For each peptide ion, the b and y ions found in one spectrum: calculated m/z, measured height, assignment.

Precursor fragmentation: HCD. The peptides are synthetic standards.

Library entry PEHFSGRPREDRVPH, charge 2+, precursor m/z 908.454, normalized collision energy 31
508.299	5	y4+
623.326	3	y5+
732.858	1	b12++
795.406	4	y13++
830.919	3	b14++
908.437	100	b8+
1064.538	1	b9+
1308.608	2	b11+

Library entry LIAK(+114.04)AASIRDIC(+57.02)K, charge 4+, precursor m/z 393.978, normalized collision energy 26
147.113	5	y1+
227.175	16	b2+
270.679	2	b4++
298.213	2	b3+
307.143	5	y2+
402.723	2	y6++
420.228	5	y3+
425.899	8	y10+++
446.239	16	y7++
449.578	71	y11+++
481.758	25	y8++
487.273	20	y12+++
517.277	100	y9++
535.254	1	y4+
638.346	15	y10++
673.864	14	y11++
691.356	1	y5+
891.472	3	y7+
962.509	2	y8+
1033.546	3	y9+

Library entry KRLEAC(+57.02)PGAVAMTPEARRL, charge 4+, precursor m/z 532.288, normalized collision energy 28
132.102	3	y1+
258.174	3	y4++
299.687	3	b5++
379.703	39	b6++
381.882	2	y10+++
421.746	2	y7++
428.229	6	b7++
456.740	13	b8++
456.919	62	y13+++
487.266	16	y8++
492.258	22	b9++
510.262	5	y14+++
522.785	53	y9++
527.330	4	b4+
541.792	7	b10++
572.319	46	y10++
577.311	2	b11++
598.367	5	b5+
607.837	28	y11++
636.348	37	y12++
666.684	1	y18+++
684.874	100	y13++
758.398	13	b6+
764.890	2	y14++
912.472	2	b8+
983.509	2	b9+

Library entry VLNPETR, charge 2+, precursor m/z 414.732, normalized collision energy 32
175.119	13	y1+
213.160	31	b2+
251.635	19	y4++
276.167	39	y2+
327.203	3	b3+
405.209	7	y3+
502.262	95	y4+
616.305	100	y5+
729.389	24	y6+

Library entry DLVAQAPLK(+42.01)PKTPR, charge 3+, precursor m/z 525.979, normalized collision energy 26
229.118	38	b2+
272.172	1	y2+
328.187	16	b3+
373.219	1	y3+
384.740	2	y6++
399.224	4	b4+
489.808	49	y8++
525.327	51	y9++
589.356	32	y10++
598.367	12	y5+
624.875	100	y11++
674.409	39	y12++
768.473	2	y6+
881.557	2	y7+
978.609	14	y8+
1049.647	4	y9+

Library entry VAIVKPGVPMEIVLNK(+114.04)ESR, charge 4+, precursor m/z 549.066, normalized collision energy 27
171.113	67	b2+
175.119	7	y1+
262.151	23	y2+
284.197	26	b3+
317.169	5	y4++
374.191	16	y5++
383.265	12	b4+
391.194	30	y3+
430.733	27	y6++
477.254	68	y11+++
480.267	22	y7++
536.809	9	y8++
561.323	19	b11++
601.330	17	y9++
604.333	22	y15+++
617.865	10	b12++
633.331	29	y4+
637.356	12	y16+++
665.434	28	b7+
666.851	12	y10++
675.050	52	y17+++
698.729	49	y18+++
715.377	76	y11++
747.374	98	y5+
764.503	48	b8+
841.948	100	y14++
860.458	98	y6+
905.996	18	y15++
959.527	50	y7+
1072.611	18	y8+
1121.639	11	b11+
1201.654	10	y9+

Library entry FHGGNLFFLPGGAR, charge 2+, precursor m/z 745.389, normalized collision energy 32
175.119	10	y1+
285.135	68	b2+
342.156	10	b3+
399.178	5	b4+
457.252	34	y5+
570.336	10	y6+
626.305	9	b6+
671.854	36	y13++
717.404	23	y7+
773.373	6	b7+
864.473	31	y8+
920.441	4	b8+
977.557	9	y9+
1033.525	5	b9+
1091.600	7	y10+
1148.621	15	y11+
1205.643	100	y12+

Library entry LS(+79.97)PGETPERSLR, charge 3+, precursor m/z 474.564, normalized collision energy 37
175.119	29	y1+
266.172	10	y4++
281.090	7	b2+
288.203	3	y2+
375.235	6	y3+
379.219	14	y6++
429.743	38	y7++
494.265	12	y8++
522.775	100	y9++
531.336	4	y4+
571.302	52	y10++
757.432	5	y6+
858.479	2	y7+
1044.543	2	y9+

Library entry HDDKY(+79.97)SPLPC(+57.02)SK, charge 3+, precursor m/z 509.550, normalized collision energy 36
147.113	9	y1+
234.145	13	y2+
246.118	4	y4++
253.093	14	b2+
351.186	2	y6++
368.120	7	b3+
370.126	9	b5++
394.175	17	y3+
413.642	13	b6++
462.168	13	b7++
491.228	100	y4+
496.215	9	b4+
518.710	7	b8++
604.312	7	y5+
701.365	10	y6+
739.245	2	b5+
788.397	4	y7+
826.277	8	b6+
1036.414	3	b8+

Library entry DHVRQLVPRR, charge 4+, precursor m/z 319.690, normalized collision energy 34
175.119	40	y1+
214.640	14	y3++
253.093	32	b2+
254.635	3	b4++
264.174	9	y4++
308.867	19	y7+++
318.664	8	b5++
320.716	10	y5++
341.889	100	y8+++
352.162	3	b3+
367.881	3	b9+++
375.206	3	b6++
384.746	15	y6++
387.576	11	y9+++
428.273	16	y3+
508.263	1	b4+
527.341	1	y4+
636.321	2	b5+

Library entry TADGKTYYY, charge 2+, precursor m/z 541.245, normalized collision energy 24
173.092	51	b2+
182.081	42	y1+
288.119	8	b3+
345.140	15	b4+
450.709	6	b8++
473.235	2	b5+
490.722	2	y8++
574.283	2	b6+
609.255	1	y4+
737.346	20	b7+
794.372	16	y6+
900.410	43	b8+
909.399	100	y7+
980.436	10	y8+

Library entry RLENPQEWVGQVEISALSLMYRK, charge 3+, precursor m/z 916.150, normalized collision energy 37
147.113	5	y1+
270.192	6	b2+
305.669	5	b5++
369.698	7	b6++
399.235	15	b3+
434.220	9	b7++
466.277	8	y3+
513.278	43	b4+
527.259	17	b8++
576.793	14	b9++
597.318	12	y4+
605.304	7	b10++
669.333	12	b11++
710.402	17	y5+
718.868	9	b12++
738.389	20	b6+
797.434	32	y6+
867.432	100	b7+
910.518	27	y7+
940.509	16	y16++
981.555	29	y8+
1053.511	56	b8+
1068.587	66	y9+
1152.580	35	b9+
1181.671	36	y10+
1209.601	13	b10+
1310.714	44	y11+
1337.660	20	b11+
1409.782	23	y12+
1565.771	8	b13+
1594.862	16	y14+

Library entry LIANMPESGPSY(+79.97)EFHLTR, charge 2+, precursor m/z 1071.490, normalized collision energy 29
175.119	14	y1+
227.175	19	b2+
276.167	6	y2+
389.251	4	y3+
412.255	22	b4+
543.296	31	b5+
687.298	7	y11++
800.346	80	y13++
802.421	6	y6+
865.866	25	y14++
922.887	6	y15++
958.406	29	y16++
1229.535	22	y9+
1286.557	29	y10+
1373.589	26	y11+
1502.631	6	y12+
1599.684	100	y13+

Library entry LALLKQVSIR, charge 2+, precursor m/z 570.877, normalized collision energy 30
175.119	15	y1+
185.128	42	b2+
288.203	4	y2+
298.213	71	b3+
365.732	22	y6++
375.235	16	y3+
411.297	9	b4+
422.274	23	y7++
474.303	21	y4+
478.816	70	y8++
514.335	55	y9++
539.392	1	b5+
602.362	80	y5+
667.450	5	b6+
730.457	100	y6+
766.519	4	b7+
843.541	58	y7+
853.551	1	b8+
956.625	26	y8+
1027.662	5	y9+